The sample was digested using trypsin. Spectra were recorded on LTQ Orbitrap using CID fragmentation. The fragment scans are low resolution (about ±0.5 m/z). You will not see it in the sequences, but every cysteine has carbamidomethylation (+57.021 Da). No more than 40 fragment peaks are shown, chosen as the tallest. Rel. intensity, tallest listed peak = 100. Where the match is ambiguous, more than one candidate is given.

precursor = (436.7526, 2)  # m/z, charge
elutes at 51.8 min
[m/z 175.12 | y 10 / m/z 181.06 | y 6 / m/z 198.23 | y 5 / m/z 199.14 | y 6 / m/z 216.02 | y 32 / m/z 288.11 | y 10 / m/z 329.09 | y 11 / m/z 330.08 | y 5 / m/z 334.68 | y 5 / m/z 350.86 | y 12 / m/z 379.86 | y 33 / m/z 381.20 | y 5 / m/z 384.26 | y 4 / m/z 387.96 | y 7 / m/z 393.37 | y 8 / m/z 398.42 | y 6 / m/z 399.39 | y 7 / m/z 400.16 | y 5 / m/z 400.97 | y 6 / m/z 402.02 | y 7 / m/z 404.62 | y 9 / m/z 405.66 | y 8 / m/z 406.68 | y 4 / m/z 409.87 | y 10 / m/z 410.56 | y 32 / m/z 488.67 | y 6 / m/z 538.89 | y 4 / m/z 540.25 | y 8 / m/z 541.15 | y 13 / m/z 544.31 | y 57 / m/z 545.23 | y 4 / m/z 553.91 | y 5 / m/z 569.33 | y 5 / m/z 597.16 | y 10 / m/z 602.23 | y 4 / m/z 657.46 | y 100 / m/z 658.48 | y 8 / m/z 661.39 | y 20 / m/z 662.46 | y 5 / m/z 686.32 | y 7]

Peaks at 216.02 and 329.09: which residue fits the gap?
Subtraction gives 113.07, which matches the residue mass of leucine or isoleucine (L/I) (113.08).

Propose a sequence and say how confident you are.
SQLQQLR
Estimated confidence: 0.98

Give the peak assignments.
175.12	y1
199.14	b2-NH3
216.02	b2
288.11	y2
329.09	b3
544.31	y4
545.23	y4 M+1
657.46	y5
658.48	y5 M+1